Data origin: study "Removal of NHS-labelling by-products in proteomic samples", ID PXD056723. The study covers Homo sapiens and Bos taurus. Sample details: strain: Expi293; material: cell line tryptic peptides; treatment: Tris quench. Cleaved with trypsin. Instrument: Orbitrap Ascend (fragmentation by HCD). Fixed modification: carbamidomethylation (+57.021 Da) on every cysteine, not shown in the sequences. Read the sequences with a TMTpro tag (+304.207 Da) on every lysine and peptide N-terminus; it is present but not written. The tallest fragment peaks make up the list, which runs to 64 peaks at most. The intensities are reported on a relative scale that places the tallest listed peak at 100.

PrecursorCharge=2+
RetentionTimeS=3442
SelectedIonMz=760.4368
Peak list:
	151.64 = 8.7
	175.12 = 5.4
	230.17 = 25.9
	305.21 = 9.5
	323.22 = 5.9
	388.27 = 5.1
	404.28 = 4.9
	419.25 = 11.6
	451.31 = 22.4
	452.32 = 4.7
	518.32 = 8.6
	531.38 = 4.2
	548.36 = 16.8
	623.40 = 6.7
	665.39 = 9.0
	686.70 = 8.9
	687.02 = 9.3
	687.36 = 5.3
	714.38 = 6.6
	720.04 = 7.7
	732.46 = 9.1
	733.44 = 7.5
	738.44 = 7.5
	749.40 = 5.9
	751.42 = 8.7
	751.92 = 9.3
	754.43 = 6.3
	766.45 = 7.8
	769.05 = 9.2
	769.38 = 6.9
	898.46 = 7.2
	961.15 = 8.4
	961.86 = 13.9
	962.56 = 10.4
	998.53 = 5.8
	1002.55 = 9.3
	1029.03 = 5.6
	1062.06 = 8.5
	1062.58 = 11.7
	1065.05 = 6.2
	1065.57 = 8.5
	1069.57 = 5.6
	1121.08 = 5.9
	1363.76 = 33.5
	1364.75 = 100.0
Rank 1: NVFTMTAK
Conf.: 99%
Modifications: only the fixed ones
Chemical formula: C56[13C]14H116N12[15N]4O18S
Calculated monoisotopic mass: 1518.8725 Da
Mass error: -8.9 ppm
Matched intensity: 25%
Cleavages seen: 7 of 7
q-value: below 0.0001
Protein's organism: Homo sapiens
Neutral mass: 1518.859 Da
Identified fragments: b1 (419.25); y1 (451.31); b2 (518.32); y3 (623.40); b3 (665.39); a4 (738.44); b4-NH3 (749.40); precursor-H2O^2+ (751.42); precursor-NH3^2+ (751.92); y4 (754.43); b4 (766.45); b6 (998.53); y6 (1002.55); b7 (1069.57)